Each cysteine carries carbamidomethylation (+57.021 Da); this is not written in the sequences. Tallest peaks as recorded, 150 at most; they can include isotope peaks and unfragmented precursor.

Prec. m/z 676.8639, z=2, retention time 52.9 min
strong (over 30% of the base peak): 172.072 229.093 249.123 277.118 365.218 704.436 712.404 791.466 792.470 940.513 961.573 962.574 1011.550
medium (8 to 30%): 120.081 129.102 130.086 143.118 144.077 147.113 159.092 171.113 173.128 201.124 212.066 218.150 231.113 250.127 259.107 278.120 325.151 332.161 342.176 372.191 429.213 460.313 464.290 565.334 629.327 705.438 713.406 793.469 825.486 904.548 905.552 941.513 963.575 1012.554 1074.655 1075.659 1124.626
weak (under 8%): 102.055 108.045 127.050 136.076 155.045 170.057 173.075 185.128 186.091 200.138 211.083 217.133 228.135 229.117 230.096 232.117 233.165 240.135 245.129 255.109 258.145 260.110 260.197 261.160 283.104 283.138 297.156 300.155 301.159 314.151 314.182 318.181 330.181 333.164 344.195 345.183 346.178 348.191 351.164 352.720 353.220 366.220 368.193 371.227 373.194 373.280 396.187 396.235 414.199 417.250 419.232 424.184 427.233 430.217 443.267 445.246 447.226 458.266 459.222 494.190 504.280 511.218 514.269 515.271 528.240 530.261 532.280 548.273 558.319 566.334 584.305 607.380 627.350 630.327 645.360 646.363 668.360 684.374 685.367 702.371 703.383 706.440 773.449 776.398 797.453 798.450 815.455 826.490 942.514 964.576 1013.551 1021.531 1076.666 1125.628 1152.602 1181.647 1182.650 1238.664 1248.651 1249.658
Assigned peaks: 147.113 y_1, 218.150 y_2, 365.218 y_3, 464.290 y_4, 565.334 y_5, 712.404 y_6, 825.486 y_7, 940.513 y_8, 1011.550 y_9, 1124.626 y_10, 1181.647 y_11, 172.072 b_2, 229.093 b_3, 342.176 b_4, 528.240 b_6, 129.102 y_1-H2O, 130.086 y_1-NH3, 200.138 y_2-H2O, 201.124 y_2-NH3, 348.191 y_3-NH3, 155.045 b_2-NH3, 211.083 b_3-H2O, 212.066 b_3-NH3, 325.151 b_4-NH3, 396.187 b_5-NH3, 511.218 b_6-NH3, 144.077 a_2, 314.182 a_4, 143.118 int. GL-CO, 171.113 int. GL, 185.128 int. LA, 228.135 int. GGL, 229.117 int. N(deam)I, 231.113 int. FT-H2O, 233.165 int. IF-CO, 249.123 int. FT, 261.160 int. IF, 300.155 int. LAN(deam), 318.181 int. VFA, 120.081 imm(F), 173.075 b_2+i, 230.096 b_3+i, 232.117 int. FT-H2O+i, 250.127 int. FT+i, 301.159 int. LAN(deam)+i, 366.220 y_3+i, 566.334 y_5+i, 713.406 y_6+i, 826.490 y_7+i, 941.513 y_8+i, 942.514 y_8+2i, 1012.554 y_9+i, 1013.551 y_9+2i, 1125.628 y_10+i, 1182.650 y_11+i
Ranked matches:
* NGGLAN(deam)IFTVFAK	confident, 99%
Mods: deamidation on N6; Precursor error: -0.3 ppm; Species: Homo sapiens; Residues whose order the peaks leave open: N1-G2
Further peaks fit a co-eluting peptide: EFLGLSPFSLIK/2 at m/z 675.89, with 260.197 y_2, 277.118 b_2, 373.280 y_3, 447.226 b_4, 460.313 y_4, 607.380 y_5, 704.436 y_6, 791.466 y_7, 904.548 y_8, 961.573 y_9, 1074.655 y_10

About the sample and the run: Species: Homo sapiens. Fragmentation was carried out by HCD.